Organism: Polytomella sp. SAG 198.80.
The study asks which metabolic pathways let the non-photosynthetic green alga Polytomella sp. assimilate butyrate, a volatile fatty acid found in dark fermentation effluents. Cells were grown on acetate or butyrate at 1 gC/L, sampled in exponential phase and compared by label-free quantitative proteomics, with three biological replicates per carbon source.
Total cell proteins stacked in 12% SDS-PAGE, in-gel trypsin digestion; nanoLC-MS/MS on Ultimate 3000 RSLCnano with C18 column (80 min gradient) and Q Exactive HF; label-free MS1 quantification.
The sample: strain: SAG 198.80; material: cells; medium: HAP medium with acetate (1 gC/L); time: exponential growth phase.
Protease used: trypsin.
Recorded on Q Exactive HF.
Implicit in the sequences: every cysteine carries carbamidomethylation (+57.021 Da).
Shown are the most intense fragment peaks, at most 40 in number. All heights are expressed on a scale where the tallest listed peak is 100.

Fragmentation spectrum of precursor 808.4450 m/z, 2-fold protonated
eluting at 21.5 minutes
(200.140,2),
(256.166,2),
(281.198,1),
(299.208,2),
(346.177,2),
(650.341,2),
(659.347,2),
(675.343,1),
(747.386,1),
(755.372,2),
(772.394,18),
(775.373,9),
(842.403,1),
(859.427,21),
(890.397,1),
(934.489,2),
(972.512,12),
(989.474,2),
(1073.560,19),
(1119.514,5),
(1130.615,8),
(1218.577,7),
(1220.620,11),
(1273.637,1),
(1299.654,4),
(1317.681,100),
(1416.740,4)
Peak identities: 675.343 [y6]; 772.394 [y7]; 859.427 [y8]; 972.512 [y9]; 1073.560 [y10]; 1220.620 [y11]; 1317.681 [y12]; 659.347 [y12^2]; 1416.740 [y13]; 200.140 [b2]; 299.208 [b3]; 755.372 [y7-NH3]; 842.403 [y8-NH3]; 650.341 [y12-H2O^2]; 281.198 [b3-H2O]; 346.177 [internal PFT]
Plausible peptides:
1. AKVPFTISPGSEQVR (confident)
Formula: C72H118N20O22
Share of listed intensity explained: 83%